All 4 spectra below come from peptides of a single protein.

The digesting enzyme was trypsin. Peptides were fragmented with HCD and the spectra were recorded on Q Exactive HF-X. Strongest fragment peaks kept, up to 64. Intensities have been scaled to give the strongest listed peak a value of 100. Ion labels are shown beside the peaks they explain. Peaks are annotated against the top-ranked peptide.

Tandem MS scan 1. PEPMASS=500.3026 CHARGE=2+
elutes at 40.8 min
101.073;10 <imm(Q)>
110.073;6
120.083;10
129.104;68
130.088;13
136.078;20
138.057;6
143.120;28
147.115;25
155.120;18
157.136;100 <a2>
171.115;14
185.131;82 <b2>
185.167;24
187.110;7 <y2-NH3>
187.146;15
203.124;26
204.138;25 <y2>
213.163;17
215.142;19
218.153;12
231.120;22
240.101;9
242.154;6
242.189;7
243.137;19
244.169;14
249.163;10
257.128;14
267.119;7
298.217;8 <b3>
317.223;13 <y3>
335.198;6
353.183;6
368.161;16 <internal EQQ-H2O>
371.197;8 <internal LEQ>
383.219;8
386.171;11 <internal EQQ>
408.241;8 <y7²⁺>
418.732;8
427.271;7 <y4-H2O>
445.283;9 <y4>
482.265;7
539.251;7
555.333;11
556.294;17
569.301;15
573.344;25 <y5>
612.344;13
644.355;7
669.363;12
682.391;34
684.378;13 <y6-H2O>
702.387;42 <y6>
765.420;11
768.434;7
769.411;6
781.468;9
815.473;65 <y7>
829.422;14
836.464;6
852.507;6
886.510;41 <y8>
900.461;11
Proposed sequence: LALEQQLKG [99%]
Likely interfering peptide: VAM[+15.9949]LSFSTK (2+), giving y1 147.115, b2 171.115, y3 335.198, y4 482.265, y5 569.301, y6 682.391, y7 829.422, y8 900.461

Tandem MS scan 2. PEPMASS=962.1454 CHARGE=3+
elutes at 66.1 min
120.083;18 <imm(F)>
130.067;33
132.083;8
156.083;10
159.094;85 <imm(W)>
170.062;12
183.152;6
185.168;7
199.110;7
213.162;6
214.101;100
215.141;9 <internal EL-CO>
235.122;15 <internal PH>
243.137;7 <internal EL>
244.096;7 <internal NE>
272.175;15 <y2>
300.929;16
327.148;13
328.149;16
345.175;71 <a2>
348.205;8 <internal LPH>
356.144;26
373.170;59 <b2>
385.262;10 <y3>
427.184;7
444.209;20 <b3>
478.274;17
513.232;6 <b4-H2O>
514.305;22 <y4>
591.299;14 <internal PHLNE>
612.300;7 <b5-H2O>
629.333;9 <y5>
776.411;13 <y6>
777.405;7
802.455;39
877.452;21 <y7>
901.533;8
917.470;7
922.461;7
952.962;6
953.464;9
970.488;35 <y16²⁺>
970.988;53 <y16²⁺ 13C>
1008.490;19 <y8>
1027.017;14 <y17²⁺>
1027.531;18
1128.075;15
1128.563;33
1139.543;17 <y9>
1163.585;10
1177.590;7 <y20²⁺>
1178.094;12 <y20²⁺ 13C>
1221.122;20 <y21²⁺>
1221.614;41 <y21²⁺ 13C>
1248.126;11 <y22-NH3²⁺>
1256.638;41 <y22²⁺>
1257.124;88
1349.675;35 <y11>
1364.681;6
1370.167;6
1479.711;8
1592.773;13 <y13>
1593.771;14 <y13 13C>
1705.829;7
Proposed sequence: WWASVSDLPHLNEPIMMTFDELPR [99%]

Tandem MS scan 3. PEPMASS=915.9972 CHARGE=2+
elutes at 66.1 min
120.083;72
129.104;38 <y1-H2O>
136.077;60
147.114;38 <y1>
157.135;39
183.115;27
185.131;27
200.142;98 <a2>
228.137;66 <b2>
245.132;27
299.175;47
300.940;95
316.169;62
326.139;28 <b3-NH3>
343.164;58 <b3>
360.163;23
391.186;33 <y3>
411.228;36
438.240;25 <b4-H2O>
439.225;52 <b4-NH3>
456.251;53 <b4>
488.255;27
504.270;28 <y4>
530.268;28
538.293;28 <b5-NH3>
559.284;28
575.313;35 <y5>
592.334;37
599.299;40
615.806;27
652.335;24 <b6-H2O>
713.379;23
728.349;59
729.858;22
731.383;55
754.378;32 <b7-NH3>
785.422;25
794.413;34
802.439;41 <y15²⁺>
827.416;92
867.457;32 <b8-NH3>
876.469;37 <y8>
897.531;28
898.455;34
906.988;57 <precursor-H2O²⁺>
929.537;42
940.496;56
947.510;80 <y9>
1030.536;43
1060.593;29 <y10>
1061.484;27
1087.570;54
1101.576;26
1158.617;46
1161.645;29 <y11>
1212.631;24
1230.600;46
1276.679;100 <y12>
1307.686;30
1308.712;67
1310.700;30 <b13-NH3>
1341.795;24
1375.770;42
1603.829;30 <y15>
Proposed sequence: QVDLVDTIASTLAIEDK [99%]

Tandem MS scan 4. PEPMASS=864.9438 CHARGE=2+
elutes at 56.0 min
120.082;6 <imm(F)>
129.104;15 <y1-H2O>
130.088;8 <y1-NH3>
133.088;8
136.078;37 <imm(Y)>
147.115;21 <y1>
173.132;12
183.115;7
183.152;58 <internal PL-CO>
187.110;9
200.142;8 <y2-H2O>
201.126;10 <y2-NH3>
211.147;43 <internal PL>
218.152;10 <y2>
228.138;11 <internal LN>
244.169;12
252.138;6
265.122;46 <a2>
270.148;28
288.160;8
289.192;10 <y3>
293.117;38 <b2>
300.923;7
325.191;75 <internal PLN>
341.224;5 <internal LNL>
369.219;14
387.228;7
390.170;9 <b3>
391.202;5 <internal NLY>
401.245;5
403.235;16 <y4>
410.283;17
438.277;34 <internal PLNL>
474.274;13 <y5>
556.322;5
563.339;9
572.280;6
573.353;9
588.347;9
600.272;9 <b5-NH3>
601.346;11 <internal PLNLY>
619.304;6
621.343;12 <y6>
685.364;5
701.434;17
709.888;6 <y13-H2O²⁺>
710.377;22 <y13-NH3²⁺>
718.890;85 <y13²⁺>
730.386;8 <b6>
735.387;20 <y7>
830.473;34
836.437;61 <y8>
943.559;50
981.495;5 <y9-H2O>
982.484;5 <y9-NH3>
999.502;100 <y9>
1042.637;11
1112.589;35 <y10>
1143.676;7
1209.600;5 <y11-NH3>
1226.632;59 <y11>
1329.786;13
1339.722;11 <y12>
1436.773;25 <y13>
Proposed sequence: YEPLNLYTNFANAAK [99%]

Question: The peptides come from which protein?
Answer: Acyl-CoA synthetase (RAK27_14900, A0AAW9JZ88, Carnobacterium maltaromaticum).

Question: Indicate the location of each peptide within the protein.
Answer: YEPLNLYTNFANAAK (5-19), QVDLVDTIASTLAIEDK (412-428), WWASVSDLPHLNEPIMMTFDELPR (466-489), LALEQQLKG (498-506).

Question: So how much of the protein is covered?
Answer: The covered part amounts to 65 of 506 residues (13%).